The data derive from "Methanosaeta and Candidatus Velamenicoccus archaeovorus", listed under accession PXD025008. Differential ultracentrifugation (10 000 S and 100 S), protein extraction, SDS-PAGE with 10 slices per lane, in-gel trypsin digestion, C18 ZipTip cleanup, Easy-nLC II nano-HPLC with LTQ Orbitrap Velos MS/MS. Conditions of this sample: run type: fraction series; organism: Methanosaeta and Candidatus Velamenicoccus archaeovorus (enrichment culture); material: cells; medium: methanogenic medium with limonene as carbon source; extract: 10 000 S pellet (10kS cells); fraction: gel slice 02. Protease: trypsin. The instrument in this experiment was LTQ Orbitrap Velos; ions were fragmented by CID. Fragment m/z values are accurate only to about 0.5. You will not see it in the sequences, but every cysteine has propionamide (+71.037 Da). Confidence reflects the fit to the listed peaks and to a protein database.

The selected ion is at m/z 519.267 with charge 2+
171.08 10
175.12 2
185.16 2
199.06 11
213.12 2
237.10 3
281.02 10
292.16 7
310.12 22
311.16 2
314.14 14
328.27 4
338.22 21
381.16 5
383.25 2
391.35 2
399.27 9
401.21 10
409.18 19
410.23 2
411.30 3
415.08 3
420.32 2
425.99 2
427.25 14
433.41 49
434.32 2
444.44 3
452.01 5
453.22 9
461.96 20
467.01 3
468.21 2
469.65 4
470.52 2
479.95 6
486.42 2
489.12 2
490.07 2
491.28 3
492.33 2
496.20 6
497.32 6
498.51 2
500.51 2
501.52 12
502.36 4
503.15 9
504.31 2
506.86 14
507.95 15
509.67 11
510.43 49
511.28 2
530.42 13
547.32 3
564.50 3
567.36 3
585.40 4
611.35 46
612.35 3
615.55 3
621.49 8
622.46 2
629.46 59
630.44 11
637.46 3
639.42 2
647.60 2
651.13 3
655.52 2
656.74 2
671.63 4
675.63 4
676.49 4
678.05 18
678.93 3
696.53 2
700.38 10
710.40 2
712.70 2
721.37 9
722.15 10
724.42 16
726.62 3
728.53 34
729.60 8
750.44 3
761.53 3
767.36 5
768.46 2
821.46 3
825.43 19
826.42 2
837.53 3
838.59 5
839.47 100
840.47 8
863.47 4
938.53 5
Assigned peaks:
175.12	y_1 +R
338.22	y_2 +Y
453.22	y_3 +D
611.35	y_5 +SA
724.42	y_6 +L
839.47	y_7 +D
938.53	y_8 +V
199.06	b_2 +VV
314.14	b_3 +D
427.25	b_4 +L
585.40	b_6 +SA
700.38	b_7 +D
863.47	b_8 +Y
821.46	y_7-H2O
409.18	b_4-H2O
567.36	b_6-H2O
171.08	a_2
399.27	a_4
510.43	parent-H2O²⁺
612.35	y_5 M+1
840.47	y_7 M+1
Interpretation: VVDLSADYR
How sure: high, 99%
Could also be: none in contention
Modified residues: none; Chemical formula: C45H72N12O16; Theoretical neutral mass: 1036.5189 Da; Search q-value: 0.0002